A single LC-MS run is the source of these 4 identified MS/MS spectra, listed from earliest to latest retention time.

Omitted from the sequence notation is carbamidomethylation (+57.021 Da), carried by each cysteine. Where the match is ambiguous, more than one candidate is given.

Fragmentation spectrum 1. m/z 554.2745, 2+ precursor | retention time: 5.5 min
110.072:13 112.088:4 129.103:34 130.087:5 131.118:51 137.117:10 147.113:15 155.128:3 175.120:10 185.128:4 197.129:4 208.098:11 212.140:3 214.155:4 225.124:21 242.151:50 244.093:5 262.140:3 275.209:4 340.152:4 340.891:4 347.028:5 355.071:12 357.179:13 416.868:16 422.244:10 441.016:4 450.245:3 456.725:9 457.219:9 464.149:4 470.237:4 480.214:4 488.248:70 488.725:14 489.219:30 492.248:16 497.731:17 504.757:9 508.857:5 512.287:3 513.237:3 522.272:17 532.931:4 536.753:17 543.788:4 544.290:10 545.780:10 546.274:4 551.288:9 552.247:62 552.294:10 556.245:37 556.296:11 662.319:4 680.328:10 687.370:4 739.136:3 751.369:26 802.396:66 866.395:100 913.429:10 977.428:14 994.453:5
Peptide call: LQDAEEM(ox)KK (99%)
Fragment matches: 866.40 = y(7), 802.40 = y(7)-CH4SO, 242.15 = b(2), 129.10 = y(1)-H2O, 489.22 = y(8)-NH3++, 751.37 = y(6), 225.12 = b(2)-NH3, 522.27 = precursor-CH4SO++, 497.73 = y(8)++, 147.11 = y(1), 488.73 = y(8)-H2O++, 977.43 = y(8)-NH3, 357.18 = b(3), 680.33 = y(5), 422.24 = y(3), 551.29 = y(4), 130.09 = y(1)-NH3, 994.45 = y(8), 275.21 = y(2), 340.15 = b(3)-NH3, 662.32 = y(5)-H2O, 214.16 = a(2), 687.37 = y(6)-CH4SO

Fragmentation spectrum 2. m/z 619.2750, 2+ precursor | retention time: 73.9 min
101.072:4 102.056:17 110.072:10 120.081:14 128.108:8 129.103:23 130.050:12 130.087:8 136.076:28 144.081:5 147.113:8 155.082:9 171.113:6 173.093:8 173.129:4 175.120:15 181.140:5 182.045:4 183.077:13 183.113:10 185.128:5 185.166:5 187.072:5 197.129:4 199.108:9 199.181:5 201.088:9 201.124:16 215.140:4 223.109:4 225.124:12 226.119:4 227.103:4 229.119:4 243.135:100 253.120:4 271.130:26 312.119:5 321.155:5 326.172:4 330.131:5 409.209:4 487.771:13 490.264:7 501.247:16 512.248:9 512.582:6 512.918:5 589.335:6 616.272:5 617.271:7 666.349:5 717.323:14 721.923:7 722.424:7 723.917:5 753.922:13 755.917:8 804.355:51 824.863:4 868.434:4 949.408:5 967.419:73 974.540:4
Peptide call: (ac)-DIYSTDYYR (99%)
Fragment matches: 243.14 = a(2), 967.42 = y(7), 804.36 = y(6), 136.08 = imm Y, 271.13 = b(2), 501.25 = y(3), 175.12 = y(1), 717.32 = y(5), 130.05 = a(1), 321.16 = y(2)-NH3, 616.27 = y(4), 949.41 = y(7)-H2O, 253.12 = b(2)-H2O

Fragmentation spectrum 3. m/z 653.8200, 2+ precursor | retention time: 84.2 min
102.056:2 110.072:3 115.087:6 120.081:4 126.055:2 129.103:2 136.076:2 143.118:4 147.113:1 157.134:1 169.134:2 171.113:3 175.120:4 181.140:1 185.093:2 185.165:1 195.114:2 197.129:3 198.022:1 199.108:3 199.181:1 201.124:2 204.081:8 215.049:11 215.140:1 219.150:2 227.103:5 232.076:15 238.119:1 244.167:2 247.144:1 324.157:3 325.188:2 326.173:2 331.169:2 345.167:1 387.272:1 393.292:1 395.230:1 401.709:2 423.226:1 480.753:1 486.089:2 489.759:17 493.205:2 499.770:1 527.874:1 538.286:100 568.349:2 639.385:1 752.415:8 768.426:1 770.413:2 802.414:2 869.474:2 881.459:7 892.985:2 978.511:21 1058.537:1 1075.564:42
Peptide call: ACPPEVYAIMR (99%)
Fragment matches: 538.29 = y(9)++, 1075.56 = y(9), 978.51 = y(8), 489.76 = y(8)++, 232.08 = b(2), 752.42 = y(6), 204.08 = a(2), 881.46 = y(7), 227.10 = internal PE, 175.12 = y(1), 324.16 = internal PPE, 199.11 = internal PE-CO, 136.08 = imm Y, 326.17 = internal PEV, 102.06 = imm E, 195.11 = internal PP, 423.23 = internal PPEV, 1058.54 = y(9)-NH3, 480.75 = y(8)-H2O++

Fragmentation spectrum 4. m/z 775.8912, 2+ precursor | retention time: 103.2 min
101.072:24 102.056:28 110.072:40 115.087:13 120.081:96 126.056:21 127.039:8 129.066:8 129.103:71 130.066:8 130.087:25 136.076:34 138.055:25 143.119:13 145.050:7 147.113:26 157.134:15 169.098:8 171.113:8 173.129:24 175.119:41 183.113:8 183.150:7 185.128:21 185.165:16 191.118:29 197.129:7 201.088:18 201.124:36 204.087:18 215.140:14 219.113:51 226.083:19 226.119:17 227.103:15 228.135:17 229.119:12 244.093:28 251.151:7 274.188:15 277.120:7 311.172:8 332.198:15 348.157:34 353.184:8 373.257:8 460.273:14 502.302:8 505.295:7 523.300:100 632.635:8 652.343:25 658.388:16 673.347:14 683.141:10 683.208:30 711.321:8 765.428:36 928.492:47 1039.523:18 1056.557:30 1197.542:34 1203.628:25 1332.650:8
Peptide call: FAEFQYLQ(deam)PGPPR (99%)
Fragment matches: 523.30 = y(5), 120.08 = imm F, 219.11 = b(2), 928.49 = y(8), 175.12 = y(1), 765.43 = y(7), 136.08 = imm Y, 348.16 = b(3), 1056.56 = y(9), 191.12 = a(2), 102.06 = imm E, 652.34 = y(6), 1203.63 = y(10), 101.07 = imm Q, 201.09 = internal AE, 1039.52 = y(9)-NH3, 227.10 = internal Q(deam)P, 277.12 = internal EF

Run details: The sample was prepared from Homo sapiens. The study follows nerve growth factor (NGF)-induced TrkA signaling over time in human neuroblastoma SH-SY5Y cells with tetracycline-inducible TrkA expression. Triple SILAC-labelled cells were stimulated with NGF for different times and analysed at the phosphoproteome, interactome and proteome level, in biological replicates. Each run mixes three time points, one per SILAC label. The sample: strain: SH-SY5Y; material: cells; genotype: tetracycline-inducible TrkA expression, induced; treatment: NGF, unstimulated control (SILAC mix); method: Q Exactive, triple SILAC labelling; extract: TrkA interactome pull-down; silac time points: 0, 5, 10 min. The proteins had been digested by trypsin. Fragmentation was carried out by HCD.